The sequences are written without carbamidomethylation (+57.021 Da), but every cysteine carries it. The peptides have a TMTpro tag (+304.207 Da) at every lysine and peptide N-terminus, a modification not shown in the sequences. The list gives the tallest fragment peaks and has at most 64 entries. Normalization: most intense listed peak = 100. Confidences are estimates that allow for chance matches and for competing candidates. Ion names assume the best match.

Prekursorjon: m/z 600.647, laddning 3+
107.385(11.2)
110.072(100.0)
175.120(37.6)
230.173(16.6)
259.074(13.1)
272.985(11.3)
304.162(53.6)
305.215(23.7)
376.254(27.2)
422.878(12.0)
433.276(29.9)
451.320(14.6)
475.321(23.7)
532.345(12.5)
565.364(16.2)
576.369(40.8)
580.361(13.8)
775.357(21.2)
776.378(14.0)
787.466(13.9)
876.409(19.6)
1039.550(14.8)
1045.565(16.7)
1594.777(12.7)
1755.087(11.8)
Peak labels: [(110.072, "imm. H"), (175.120, "y1"), (304.162, "y2"), (305.215, "tag ion"), (376.254, "b1"), (475.321, "b2"), (576.369, "b3"), (775.357, "y7"), (787.466, "b5"), (876.409, "y8")]
Candidate: AVTPNHTGTPTDER (99%)
Modifications: only the fixed ones | Molecular formula: C69[13C]7H123N21[15N]2O27 | Backbone bonds with an ion: 8 of 13 | Source protein: Isoform 2 of Phosphatidylinositol 4-phosphate 5-kinase type-1 gamma (Pip5k1c, O70161-2) | Location: 593-606 | Organism: Mus musculus | Precursor neutral mass: 1798.919 Da

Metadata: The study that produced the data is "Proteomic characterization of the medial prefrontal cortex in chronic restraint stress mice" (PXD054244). The sample was prepared from Mus musculus. Sample details: material: medial prefrontal cortex. Proteins were proteolysed with trypsin. MS used: Orbitrap Fusion Lumos.